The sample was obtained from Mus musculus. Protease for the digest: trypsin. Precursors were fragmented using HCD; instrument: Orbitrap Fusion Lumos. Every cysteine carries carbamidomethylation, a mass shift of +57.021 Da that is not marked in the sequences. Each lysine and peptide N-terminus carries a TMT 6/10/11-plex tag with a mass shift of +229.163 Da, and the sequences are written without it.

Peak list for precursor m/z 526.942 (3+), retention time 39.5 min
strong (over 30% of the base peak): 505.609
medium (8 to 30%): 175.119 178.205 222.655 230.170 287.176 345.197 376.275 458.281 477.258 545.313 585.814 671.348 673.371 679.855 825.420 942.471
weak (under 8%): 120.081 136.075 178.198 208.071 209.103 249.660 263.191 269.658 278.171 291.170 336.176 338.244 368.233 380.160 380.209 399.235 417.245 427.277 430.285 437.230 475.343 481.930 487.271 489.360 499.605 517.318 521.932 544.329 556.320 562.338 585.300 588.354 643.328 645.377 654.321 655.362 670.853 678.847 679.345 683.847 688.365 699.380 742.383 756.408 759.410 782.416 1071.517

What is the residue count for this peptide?
11 residues.

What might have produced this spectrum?
DLSQM(+15.99)ADELRR (confidence 0.99)

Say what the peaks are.
175.119 = y1 | 222.655 = y3(2+) | 287.176 = y4(2+) | 759.410 = y6 | 380.209 = y6(2+) | 345.197 = b1 | 458.281 = b2 | 545.313 = b3 | 673.371 = b4 | 427.277 = y3-NH3 | 556.320 = y4-NH3 | 278.171 = y4-H2O(2+) | 671.348 = y5-NH3 | 336.176 = y5-NH3(2+) | 742.383 = y6-NH3 | 655.362 = b4-H2O | 756.408 = b5-CH4SO | 942.471 = b7-CH4SO | 1071.517 = b8-CH4SO | 430.285 = a2 | 517.318 = a3 | 645.377 = a4 | 505.609 = precursor-CH4SO(3+) | 399.235 = ELR internal | 230.170 = tag ion

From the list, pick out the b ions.
b1, b2, b3 and b4.

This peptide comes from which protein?
N-terminal amino-acid N(alpha)-acetyltransferase NatA (Naa12, Q9CQX6), residues 150 to 160; the same sequence is also encoded elsewhere (other genes: 1).

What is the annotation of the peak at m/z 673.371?
m/z 673.371 corresponds to b4, i.e. the first 4 residues (DLSQ), charge 1+.

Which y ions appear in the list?
y1, y3, y4 and y6.